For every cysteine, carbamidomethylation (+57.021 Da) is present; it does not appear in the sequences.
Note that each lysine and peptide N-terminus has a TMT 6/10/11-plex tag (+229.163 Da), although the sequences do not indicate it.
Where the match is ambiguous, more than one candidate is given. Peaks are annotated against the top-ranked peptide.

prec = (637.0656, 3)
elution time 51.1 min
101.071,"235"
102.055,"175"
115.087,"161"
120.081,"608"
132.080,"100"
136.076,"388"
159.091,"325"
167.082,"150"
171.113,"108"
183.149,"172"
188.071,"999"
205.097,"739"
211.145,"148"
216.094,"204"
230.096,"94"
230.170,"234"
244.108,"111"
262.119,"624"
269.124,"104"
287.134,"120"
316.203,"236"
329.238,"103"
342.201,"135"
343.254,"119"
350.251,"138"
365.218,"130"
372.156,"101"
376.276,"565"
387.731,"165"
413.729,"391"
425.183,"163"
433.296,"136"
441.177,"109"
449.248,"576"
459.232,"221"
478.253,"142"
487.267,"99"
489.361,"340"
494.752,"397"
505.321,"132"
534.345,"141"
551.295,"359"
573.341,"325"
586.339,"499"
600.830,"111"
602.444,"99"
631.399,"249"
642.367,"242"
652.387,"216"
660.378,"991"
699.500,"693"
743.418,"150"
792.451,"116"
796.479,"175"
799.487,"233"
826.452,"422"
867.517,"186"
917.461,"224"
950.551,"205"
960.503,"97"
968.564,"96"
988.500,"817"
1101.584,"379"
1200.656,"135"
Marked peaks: 101.071: imm. Q, 102.055: imm. E, 230.170: intact tag, 350.251: y4(2+), 376.276: y1, 487.267: b2, 489.361: y2, 586.339: b3, 602.444: y3, 631.399: parent-NH3(3+), 699.500: y4, 796.479: b5, 867.517: b6, 950.551: b7-H2O, 968.564: b7
Best candidate: QEVPLATLEPLLK
Probability: 99%
Also possible: none close
Mods: only the fixed ones; Elemental formula: C83[13C]8H155N17[15N]2O24; Calculated mass: 1908.1701 Da; Error: +2.5 ppm; Matched intensity: 23%; Backbone bonds with an ion: 9 of 12; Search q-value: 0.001; Organism: Rattus norvegicus; Precursor neutral mass: 1908.175 Da; Residues the ladder does not order: Q1-E2, P4-L5, L8-E9

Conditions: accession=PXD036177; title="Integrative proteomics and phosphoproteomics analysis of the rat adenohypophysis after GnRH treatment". Origin (species): Rattus norvegicus. Sample conditions: material: adenohypophysis; multiplexed conditions: negative control and GnRH (gonadorelin) treated. Peptides were generated by digestion with trypsin. For these measurements the instrument was Q Exactive HF and fragmentation was done by HCD.